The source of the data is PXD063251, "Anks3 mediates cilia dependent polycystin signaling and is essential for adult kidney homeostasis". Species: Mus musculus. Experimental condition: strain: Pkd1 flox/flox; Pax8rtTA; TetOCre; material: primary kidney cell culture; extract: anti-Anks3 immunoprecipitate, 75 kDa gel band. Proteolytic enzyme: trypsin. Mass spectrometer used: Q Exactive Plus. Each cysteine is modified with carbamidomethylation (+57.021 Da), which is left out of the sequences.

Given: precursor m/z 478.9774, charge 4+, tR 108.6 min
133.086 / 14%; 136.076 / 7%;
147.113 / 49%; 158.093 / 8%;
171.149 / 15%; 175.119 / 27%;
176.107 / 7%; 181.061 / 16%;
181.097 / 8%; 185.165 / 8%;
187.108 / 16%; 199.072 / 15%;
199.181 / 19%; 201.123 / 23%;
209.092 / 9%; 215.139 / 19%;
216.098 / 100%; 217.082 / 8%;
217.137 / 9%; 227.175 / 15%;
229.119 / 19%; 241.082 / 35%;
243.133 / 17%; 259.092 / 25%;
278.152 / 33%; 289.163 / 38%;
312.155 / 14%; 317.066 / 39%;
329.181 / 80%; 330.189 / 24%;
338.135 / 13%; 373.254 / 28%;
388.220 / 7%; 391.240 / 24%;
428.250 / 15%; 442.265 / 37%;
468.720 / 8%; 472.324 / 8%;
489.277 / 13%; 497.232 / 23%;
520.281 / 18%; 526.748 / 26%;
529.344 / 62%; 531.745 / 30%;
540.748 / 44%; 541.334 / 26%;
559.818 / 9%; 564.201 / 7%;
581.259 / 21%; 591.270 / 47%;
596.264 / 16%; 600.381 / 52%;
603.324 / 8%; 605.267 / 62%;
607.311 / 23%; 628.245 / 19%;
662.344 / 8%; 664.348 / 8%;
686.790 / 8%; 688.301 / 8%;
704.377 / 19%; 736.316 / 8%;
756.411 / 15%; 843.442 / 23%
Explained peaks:
mz,ion
147.113,y1
199.072,b2-17
216.098,b2
278.152,y2
312.155,b3-17
329.181,b3
391.240,y3
442.265,b4
520.281,y4
541.334,b5
607.311,y5
628.245,y11-18^2
686.790,y12^2
736.316,y13^2
Suggested sequence: SQLIVVEEGSEPSELMK, carrying a calcium ion in place of two protons (+37.947 Da) at an undetermined site 90%
Protein's organism: Mus musculus; Measured neutral mass: 1911.880 Da